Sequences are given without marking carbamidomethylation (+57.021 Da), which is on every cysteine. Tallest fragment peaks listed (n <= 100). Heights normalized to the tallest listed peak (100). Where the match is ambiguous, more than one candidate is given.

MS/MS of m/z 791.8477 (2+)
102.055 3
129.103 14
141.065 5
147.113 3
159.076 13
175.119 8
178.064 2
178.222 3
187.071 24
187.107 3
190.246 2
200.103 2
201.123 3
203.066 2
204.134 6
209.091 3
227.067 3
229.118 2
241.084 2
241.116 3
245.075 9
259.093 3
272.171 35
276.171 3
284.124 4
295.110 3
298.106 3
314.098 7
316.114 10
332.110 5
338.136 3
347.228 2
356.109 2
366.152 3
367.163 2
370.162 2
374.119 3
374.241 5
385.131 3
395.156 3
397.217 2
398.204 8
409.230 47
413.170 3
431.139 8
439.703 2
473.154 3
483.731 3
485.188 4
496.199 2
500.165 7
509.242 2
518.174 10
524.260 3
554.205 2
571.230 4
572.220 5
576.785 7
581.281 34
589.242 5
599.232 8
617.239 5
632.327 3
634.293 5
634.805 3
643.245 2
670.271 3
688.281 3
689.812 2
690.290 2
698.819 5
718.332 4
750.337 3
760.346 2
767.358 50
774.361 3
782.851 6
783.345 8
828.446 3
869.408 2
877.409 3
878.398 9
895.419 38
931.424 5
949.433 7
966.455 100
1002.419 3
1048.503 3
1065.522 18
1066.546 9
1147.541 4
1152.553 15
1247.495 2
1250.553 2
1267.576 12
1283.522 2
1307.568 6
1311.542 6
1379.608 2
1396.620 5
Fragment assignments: 175.119 y1 +R | 272.171 y2 +P | 409.230 y3 +H | 524.260 y4 +D | 581.281 y5 +G | 767.358 y6 +W | 895.419 y7 +Q | 966.455 y8 +A | 483.731 y8 2+ | 1065.522 y9 +V | 1152.553 y10 +S | 576.785 y10 2+ | 1267.576 y11 +D | 634.293 y11 2+ | 1396.620 y12 +E | 698.819 y12 2+ | 187.071 b2 +GE | 316.114 b3 +E | 431.139 b4 +D | 518.174 b5 +S | 617.239 b6 +V | 688.281 b7 +A | 1002.419 b9 +QW | 1311.542 b12 +GDH | 750.337 y6-NH3 | 877.409 y7-H2O | 878.398 y7-NH3 | 439.703 y7-NH3 2+ | 949.433 y8-NH3 | 1048.503 y9-NH3 | 1250.553 y11-NH3 | 1379.608 y12-NH3 | 689.812 y12-H2O 2+ | 298.106 b3-H2O | 500.165 b5-H2O | 599.232 b6-H2O | 670.271 b7-H2O | 159.076 a2 | 589.242 a6 | 1283.522 a12 | 782.851 parent-H2O 2+ | 783.345 parent-NH3 2+ | 187.107 internal-SV | 200.103 internal-AQ | 203.066 internal-DS | 227.067 internal-ED-H2O | 241.084 internal-EE-H2O | 245.075 internal-ED | 259.093 internal-EE | 314.098 internal-EDS-H2O | 332.110 internal-EDS | 356.109 internal-EED-H2O | 374.119 internal-EED | 102.055 immonium E
First choice: GEEDSVAQWGDHPR, probability 99%
Modifications: none; Calculated monoisotopic mass: 1581.6808 Da; Mass error: +0.0 ppm; Bond coverage: 12 of 13; Measured neutral mass: 1581.681 Da

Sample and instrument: Sample conditions: run type: standard. Precursor fragmentation: HCD. The peptides are synthetic standards.